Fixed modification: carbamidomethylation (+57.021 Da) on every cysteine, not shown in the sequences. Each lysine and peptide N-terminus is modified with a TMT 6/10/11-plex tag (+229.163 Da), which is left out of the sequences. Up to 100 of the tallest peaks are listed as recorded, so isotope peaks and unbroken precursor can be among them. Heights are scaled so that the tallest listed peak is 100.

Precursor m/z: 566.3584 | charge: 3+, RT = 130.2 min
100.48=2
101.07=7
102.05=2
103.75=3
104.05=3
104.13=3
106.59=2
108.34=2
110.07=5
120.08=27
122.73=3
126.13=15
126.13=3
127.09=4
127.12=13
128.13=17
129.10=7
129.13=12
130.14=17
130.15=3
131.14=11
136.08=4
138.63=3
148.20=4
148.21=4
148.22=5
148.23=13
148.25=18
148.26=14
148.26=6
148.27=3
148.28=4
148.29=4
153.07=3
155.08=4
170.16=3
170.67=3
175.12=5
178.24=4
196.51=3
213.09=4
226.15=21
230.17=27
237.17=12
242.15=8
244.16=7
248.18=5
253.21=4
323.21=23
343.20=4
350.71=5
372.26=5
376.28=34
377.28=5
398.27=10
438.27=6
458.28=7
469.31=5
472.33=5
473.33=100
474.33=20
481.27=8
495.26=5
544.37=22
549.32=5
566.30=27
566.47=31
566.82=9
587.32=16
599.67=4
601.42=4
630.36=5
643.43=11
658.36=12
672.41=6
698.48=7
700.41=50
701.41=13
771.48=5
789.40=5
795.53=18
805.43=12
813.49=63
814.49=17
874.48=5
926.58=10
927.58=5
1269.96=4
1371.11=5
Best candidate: EVELIIQVAPK
How sure: firm
Modified residues: only the fixed ones
Formula: C73[13C]8H139N15[15N]2O21
Matched intensity: 54%
Bonds covered: 9 of 10
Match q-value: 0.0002
Protein: Ig-like domain-containing protein (VCAM1, A0ABI7Z2Z2)
Neutral mass: 1696.053 Da
Order not fixed by the main ion series: E1-V2
Peaks accounted for: immonium Q 101.07; immonium E 102.05; tag reporter 126.13; tag reporter 126.13; tag reporter 127.12; tag reporter 128.13; tag reporter 129.13; tag reporter 130.14; tag reporter 131.14; tag ion 230.17; y2++ 237.17; int IQ 242.15; y1 376.28; y1 isotope 377.28; b2 458.28; y2 473.33; y2 isotope 474.33; y3 544.37; b3 587.32; y4 643.43; a4 672.41; b4 700.41; b4 isotope 701.41; b5 813.49; b5 isotope 814.49; b6 926.58; b6 isotope 927.58

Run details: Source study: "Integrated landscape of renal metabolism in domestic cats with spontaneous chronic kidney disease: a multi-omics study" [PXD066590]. Source species: Felis catus. Sample conditions: material: kidney medulla. The peptides come from proteins digested with trypsin. The peptides were measured on Orbitrap Fusion Lumos.